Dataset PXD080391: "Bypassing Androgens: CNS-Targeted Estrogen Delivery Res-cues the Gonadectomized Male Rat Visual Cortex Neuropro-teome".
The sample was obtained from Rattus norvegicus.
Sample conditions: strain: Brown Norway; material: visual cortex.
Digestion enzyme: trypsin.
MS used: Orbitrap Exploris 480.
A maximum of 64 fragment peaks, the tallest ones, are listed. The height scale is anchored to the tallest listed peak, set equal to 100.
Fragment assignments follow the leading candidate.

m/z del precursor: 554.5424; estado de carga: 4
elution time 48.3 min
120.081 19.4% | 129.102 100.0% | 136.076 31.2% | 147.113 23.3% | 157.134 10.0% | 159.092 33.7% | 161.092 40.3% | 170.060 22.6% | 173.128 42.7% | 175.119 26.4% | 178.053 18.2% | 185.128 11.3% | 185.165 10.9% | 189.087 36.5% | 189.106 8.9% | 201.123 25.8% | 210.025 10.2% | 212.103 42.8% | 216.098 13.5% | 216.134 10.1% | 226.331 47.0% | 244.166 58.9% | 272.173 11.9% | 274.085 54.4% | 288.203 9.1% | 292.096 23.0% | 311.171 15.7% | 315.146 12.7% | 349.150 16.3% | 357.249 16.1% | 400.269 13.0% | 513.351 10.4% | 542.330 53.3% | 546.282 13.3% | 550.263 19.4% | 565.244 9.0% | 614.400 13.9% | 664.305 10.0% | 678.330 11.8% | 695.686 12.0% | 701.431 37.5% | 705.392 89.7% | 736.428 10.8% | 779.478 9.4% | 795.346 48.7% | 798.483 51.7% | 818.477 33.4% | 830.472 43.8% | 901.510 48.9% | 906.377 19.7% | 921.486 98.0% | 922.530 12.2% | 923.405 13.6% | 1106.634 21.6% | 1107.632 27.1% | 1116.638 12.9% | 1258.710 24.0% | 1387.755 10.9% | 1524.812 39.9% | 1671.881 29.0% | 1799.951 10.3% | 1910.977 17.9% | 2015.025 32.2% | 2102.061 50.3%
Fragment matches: 175.119 -> y1 +R, 272.173 -> y2 +P, 400.269 -> y3 +K, 513.351 -> y4 +I, 614.400 -> y5 +T, 701.431 -> y6 +S, 830.472 -> y7 +E, 901.510 -> y8 +A, 1116.638 -> y10 +SK, 1258.710 -> y12 +AA, 1387.755 -> y13 +E, 1524.812 -> y14 +H, 1671.881 -> y15 +F, 1799.951 -> y16 +Q, 2015.025 -> y18 +SQ, 2102.061 -> y19 +S, 201.123 -> b2 +LS, 550.263 -> b10++, 1910.977 -> y17-NH3, 173.128 -> a2, 120.081 -> imm(F)
Candidates, best first:
- LSSQQFHEAASKAESTIKPR	very high
Mods: none; Molecular formula: C95H155N29O32; Error: +0.5 ppm; Explained intensity: 31%; Bonds covered: 16 of 19; Protein's organism: Rattus norvegicus; Residues whose order the peaks leave open: S3-Q4, S11-K12